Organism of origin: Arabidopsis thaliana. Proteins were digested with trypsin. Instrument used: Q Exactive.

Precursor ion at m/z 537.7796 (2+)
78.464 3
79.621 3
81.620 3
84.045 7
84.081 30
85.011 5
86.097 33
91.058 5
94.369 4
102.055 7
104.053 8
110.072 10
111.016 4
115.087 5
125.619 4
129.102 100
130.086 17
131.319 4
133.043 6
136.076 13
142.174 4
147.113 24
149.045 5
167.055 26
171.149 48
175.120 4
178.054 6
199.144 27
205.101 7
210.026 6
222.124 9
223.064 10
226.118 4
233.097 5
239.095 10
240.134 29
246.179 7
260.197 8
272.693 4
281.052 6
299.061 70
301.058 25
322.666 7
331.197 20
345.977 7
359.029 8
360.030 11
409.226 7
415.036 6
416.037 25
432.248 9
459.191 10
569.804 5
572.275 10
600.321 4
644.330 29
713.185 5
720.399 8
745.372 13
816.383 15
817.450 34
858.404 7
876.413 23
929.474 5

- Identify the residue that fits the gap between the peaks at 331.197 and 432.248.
  Spacing 101.051 -> threonine (T), residue mass 101.048.

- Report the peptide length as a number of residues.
  It has 10 residues.

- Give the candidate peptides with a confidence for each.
  1. VVMTPDTPSK [99%]

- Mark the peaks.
  * 147.113 = y1
* 331.197 = y3
* 432.248 = y4
* 644.330 = y6
* 322.666 = y6²⁺
* 745.372 = y7
* 876.413 = y8
* 199.144 = b2
* 129.102 = y1-H2O
* 130.086 = y1-NH3
* 858.404 = y8-H2O
* 171.149 = a2
* 84.081 = immonium K-NH3
* 104.053 = immonium M

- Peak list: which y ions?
  y1, y3, y4, y6, y7 and y8.